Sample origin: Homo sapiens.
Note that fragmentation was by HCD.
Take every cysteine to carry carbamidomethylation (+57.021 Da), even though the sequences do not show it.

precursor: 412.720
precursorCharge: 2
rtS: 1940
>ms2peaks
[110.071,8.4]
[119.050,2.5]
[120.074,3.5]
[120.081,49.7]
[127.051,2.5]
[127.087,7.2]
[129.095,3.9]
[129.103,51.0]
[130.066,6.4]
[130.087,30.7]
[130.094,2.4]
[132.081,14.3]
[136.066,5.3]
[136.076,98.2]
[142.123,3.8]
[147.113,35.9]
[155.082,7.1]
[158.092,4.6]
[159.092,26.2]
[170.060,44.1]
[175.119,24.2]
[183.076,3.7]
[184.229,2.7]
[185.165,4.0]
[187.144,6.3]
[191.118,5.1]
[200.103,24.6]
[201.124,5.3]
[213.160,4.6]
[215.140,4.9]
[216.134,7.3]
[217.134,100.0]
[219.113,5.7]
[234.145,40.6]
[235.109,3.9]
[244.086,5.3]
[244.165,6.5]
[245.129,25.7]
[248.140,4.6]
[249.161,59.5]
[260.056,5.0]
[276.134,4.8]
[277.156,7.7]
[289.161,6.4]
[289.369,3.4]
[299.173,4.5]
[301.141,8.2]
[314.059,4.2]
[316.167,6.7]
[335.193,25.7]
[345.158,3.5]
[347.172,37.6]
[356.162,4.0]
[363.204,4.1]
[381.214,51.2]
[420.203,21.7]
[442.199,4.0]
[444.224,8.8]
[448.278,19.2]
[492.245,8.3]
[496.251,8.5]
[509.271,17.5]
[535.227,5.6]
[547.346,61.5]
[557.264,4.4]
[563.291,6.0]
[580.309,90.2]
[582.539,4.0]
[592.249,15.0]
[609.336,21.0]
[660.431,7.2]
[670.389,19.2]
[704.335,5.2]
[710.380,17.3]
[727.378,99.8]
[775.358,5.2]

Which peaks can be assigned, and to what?
y(1) 147.113 | y(2) 234.145 | y(3) 381.214 | y(4) 509.271 | y(5) 580.309 | y(6) 727.378 | b(2) 245.129 | b(3) 316.167 | b(4) 444.224 | y(1)-18 129.103 | y(1)-17 130.087 | y(2)-18 216.134 | y(3)-18 363.204 | y(4)-17 492.245 | a(2) 217.134 | internal-FA-28 191.118 | internal-AQ 200.103 | internal-FA 219.113 | internal-FS 235.109 | internal-QF-28 248.140 | internal-QF 276.134 | internal-FAQ 347.172 | Imm-F 120.081

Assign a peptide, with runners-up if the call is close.
PFAQFSK (99%)

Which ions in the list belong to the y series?
y1, y2, y3, y4, y5 and y6.

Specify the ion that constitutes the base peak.
The ion a(2) accounts for m/z 217.134: the first 2 residues (PF), charge 1+, minus CO.

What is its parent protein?
Deoxyribonuclease-2-alpha (DNASE2, O00115), residues 163 to 169.

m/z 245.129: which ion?
That's b(2) at m/z 245.129, in other words the first 2 residues (PF), charge 1+.